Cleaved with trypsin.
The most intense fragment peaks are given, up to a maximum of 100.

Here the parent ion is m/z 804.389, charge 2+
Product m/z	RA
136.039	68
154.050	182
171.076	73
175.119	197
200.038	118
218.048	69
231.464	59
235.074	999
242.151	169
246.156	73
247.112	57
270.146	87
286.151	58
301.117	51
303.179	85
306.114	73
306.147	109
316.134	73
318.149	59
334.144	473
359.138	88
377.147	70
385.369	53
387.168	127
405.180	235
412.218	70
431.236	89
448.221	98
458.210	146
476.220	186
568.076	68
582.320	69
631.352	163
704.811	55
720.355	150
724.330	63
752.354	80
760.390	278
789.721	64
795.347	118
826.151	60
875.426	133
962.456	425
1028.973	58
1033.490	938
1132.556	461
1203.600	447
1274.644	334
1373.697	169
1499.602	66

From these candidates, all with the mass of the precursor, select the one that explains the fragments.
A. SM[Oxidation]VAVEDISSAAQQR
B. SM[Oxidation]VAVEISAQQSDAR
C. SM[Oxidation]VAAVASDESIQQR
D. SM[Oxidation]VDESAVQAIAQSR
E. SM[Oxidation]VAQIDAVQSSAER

It's C: SM[Oxidation]VAAVASDESIQQR.

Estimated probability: 0.99
Marked peaks:
171.076: b2-CH4SO
175.119: y1
235.074: b2
242.151: internal IQ
247.112: internal M[Oxidation]V
270.146: b3-CH4SO
286.151: y2-NH3
303.179: y2
306.147: a3
316.134: b3-H2O
318.149: internal M[Oxidation]VA
334.144: b3
387.168: b4-H2O
405.180: b4
412.218: b5-CH4SO
431.236: y3
448.221: a5
458.210: b5-H2O
476.220: b5
631.352: y5
752.354: y14-NH3++
760.390: y6
875.426: y7
962.456: y8
1033.490: y9
1132.556: y10
1203.600: y11
1274.644: y12
1373.697: y13